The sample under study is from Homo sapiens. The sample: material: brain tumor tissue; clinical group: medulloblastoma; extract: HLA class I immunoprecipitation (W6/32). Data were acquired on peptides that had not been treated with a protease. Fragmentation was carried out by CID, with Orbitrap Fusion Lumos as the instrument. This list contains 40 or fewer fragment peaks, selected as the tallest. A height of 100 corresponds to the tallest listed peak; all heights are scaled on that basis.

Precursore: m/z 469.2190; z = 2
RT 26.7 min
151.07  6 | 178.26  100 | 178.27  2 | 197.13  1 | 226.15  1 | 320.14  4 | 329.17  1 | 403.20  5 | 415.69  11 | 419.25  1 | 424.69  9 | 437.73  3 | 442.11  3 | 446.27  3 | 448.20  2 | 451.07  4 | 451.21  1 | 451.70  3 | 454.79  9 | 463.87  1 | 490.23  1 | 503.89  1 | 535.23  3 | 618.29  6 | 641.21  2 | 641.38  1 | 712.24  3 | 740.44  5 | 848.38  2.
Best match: AM(+15.99)LASQTEA
Reliability: probable
Mods: oxidation on M2 | Chemical formula: C37H64N10O16S | Precursor mass error: +1.3 ppm | Cleavages seen: 4 of 8 | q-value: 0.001 | Neutral mass: 936.423 Da | Order not shown by the fragments: A1-A4, T7-E8
Annotation:
320.14,y3
403.20,b4
448.20,y4
490.23,b5
535.23,y5
618.29,b6
848.38,b8